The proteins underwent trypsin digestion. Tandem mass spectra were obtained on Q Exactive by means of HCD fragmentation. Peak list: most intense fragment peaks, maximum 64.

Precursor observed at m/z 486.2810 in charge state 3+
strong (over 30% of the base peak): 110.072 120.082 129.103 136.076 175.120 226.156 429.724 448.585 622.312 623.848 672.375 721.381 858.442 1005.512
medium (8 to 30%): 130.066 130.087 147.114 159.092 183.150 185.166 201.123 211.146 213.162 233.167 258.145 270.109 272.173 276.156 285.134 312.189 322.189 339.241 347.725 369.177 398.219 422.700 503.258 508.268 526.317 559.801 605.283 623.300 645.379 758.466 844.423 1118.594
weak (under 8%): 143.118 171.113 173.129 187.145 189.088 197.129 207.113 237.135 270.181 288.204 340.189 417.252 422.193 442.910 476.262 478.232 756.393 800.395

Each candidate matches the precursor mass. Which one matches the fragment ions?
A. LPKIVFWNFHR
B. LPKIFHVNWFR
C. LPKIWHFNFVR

The answer is B, LPKIFHVNWFR.

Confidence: firm
Peaks accounted for: 110.072 -> Imm-H, 120.082 -> Imm-F, 159.092 -> Imm-W, 175.120 -> y1, 183.150 -> a2, 211.146 -> b2, 226.156 -> PK internal, 237.135 -> HV internal, 285.134 -> FH internal, 322.189 -> y2, 339.241 -> b3, 398.219 -> IFH internal, 429.724 -> y6^2, 448.585 -> y10^3, 503.258 -> y7^2, 508.268 -> y3, 526.317 -> KIFH internal, 559.801 -> y8^2, 605.283 -> y4-NH3, 622.312 -> y4, 623.848 -> y9^2, 672.375 -> y10^2, 721.381 -> y5, 858.442 -> y6, 1005.512 -> y7, 1118.594 -> y8